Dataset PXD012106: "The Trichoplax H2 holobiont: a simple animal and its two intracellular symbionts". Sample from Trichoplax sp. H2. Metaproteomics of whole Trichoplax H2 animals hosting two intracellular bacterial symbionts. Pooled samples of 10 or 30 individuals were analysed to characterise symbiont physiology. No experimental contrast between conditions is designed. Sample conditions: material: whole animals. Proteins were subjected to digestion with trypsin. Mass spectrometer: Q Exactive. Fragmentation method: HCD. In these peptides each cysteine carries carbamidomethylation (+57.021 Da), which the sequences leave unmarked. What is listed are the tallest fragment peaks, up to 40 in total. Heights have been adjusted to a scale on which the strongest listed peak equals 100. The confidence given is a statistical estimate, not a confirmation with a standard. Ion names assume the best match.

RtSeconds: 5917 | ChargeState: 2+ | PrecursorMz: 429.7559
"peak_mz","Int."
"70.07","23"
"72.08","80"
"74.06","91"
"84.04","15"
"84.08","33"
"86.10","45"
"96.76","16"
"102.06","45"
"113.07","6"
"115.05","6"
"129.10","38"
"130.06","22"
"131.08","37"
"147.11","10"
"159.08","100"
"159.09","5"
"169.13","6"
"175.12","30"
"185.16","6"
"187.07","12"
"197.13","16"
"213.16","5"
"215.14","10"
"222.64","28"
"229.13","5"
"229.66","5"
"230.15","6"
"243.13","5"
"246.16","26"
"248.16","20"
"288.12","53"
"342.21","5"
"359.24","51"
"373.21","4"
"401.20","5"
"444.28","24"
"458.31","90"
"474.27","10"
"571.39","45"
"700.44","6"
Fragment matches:
175.12 y(1)
246.16 y(2)
359.24 y(3)
458.31 y(4)
229.66 y(4)++
571.39 y(5)
700.44 y(6)
159.08 b(2)
288.12 b(3)
401.20 b(4)
229.13 y(2)-NH3
342.21 y(3)-NH3
74.06 a(1)
131.08 a(2)
373.21 a(4)
185.16 IV-CO internal
187.07 GE internal
213.16 IV internal
215.14 EI-CO internal
243.13 EI internal
72.08 immonium V
84.04 immonium E-H2O
86.10 immonium L/I
102.06 immonium E
Proposed peptides:
- TGEIVLAR, almost certain, 99%
Chemical formula: C37H67N11O12
Mass error: +0.2 ppm
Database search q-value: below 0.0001
From protein: Prostaglandin reductase 1 (TRIADDRAFT_28673, B3S436)
Location: 80-87
Order not fixed by the main ion series: T1-G2